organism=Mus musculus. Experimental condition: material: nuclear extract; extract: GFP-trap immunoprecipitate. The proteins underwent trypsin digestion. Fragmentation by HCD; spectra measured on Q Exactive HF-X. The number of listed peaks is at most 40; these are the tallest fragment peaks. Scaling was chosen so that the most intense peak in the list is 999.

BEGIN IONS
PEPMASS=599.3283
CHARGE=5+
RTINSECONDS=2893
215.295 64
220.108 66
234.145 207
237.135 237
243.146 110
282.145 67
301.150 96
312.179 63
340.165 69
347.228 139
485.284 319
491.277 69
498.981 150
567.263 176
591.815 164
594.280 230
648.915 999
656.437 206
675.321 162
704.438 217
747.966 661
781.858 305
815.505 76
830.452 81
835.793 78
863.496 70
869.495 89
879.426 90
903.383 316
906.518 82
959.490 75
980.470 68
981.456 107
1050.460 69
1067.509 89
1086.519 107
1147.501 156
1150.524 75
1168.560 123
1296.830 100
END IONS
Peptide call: AQTSTDSAPRAPPSMPTPSSLKKPLVLSK (highly likely, 90%)
PTMs: none | Molecular formula: C130H222N36O42S | Protein match: SURP and G-patch domain-containing protein 1 (Sugp1, Q8CH02) | Stretches of unproven order: A1-T3, S4-A11, P12-M15, P16-T17, P18-K23, P24-V26, S28-K29
Assignments: {"234.15": "y2 +SK", "347.23": "y3 +L", "656.44": "y6 +PLV", "1296.83": "y12", "648.92": "y12^2", "747.97": "y14^2 +PT", "498.98": "y14^3", "301.15": "b3 +AQT", "1086.52": "b11", "675.32": "b14-H2O^2", "282.15": "int. PPS"}